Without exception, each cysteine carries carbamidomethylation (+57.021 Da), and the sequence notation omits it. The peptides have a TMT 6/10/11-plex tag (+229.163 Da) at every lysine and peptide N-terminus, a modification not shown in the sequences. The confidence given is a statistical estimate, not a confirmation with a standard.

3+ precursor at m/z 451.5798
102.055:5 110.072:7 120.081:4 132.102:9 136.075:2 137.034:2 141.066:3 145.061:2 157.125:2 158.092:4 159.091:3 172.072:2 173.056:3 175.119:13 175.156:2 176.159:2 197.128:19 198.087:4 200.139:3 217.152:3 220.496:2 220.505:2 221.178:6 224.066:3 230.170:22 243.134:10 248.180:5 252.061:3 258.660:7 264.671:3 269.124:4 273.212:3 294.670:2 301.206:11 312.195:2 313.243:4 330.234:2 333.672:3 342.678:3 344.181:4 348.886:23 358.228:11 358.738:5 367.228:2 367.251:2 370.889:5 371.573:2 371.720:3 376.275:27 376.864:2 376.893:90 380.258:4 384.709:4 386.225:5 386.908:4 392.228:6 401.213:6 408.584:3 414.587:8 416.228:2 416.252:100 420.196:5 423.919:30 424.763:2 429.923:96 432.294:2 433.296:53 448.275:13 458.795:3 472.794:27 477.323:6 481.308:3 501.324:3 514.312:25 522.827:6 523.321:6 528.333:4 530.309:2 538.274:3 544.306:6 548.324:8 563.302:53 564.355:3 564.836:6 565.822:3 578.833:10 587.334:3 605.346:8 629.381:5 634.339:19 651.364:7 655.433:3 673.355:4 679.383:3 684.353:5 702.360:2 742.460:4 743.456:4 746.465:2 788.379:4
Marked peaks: 376.275 y1+ +K, 433.296 y2+ +G, 217.152 y2++, 548.324 y3+ +D, 605.346 y4+ +G, 301.206 b1+ +A, 448.275 b2+ +F, 563.302 b3+ +D, 634.339 b4+ +A, 530.309 y3-H2O+, 587.334 y4-H2O+, 702.360 y5-NH3+, 788.379 b6-NH3+, 273.212 a1+, 120.081 imm F, 230.170 cleaved tag
Best hit: AFDANGDGK (prob. 0.99)
Chemical formula: C53[13C]8H95N13[15N]2O19 | From protein: Glycine betaine/L-proline ABC transporter substrate-binding protein ProX (proX, A0A6P1ZF96) | Position in protein: 146-154 | Neutral mass: 1351.718 Da

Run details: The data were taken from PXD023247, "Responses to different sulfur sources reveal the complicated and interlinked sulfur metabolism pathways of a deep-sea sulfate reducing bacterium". Taxonomy: Oceanidesulfovibrio marinus. Sample conditions: run type: fraction series; strain: CS1; material: cells. The protease here was trypsin. MS2 spectra: HCD, acquired on Q Exactive Plus.